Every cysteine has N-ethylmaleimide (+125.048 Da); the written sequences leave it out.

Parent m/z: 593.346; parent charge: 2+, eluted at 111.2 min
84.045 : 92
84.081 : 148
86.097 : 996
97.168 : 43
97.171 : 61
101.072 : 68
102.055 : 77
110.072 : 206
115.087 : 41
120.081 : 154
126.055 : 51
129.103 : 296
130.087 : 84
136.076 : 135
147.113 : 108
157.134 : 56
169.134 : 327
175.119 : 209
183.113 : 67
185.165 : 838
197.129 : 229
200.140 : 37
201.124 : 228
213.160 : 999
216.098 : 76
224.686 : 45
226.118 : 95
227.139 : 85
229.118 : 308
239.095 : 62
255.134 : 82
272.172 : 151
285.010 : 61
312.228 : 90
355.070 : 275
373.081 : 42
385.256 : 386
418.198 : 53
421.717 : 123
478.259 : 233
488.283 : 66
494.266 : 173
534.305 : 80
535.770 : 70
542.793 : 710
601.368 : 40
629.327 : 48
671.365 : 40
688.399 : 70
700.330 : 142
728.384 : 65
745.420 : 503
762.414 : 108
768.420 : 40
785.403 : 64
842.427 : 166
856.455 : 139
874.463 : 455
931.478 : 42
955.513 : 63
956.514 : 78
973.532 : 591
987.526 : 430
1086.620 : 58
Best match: VLVEGSLNNLK
Match confidence: 0.99
Monoisotopic mass: 1184.6765 Da; Backbone bonds with an ion: 8 of 10; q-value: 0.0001; From protein: Regulator of nonsense transcripts 1 homolog (Upf1, Q9VYS3); Organism: Drosophila melanogaster
Ions assigned: imm E-H2O 84.045; imm K-NH3 84.081; imm L/I 86.097; imm E 102.055; y1-H2O 129.103; y1-NH3 130.087; y1 147.113; int SL-H2O 183.113; a2 185.165; int SL 201.124; b2 213.160; int VE 229.118; b3 312.228; y9-H2O^2 478.259; y4 488.283; y5 601.368; y6 688.399; y7 745.420; y8-H2O 856.455; y8 874.463; y9-H2O 955.513; y9-NH3 956.514; y9 973.532; y10 1086.620

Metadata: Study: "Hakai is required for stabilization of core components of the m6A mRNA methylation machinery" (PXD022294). The sample comes from Drosophila melanogaster. Conditions of this sample: strain: S2R+; material: cells; genotype: control knockdown (lacZ dsRNA). The peptides come from proteins digested with trypsin. The measurements used Q Exactive Plus as the mass spectrometer and HCD for fragmentation.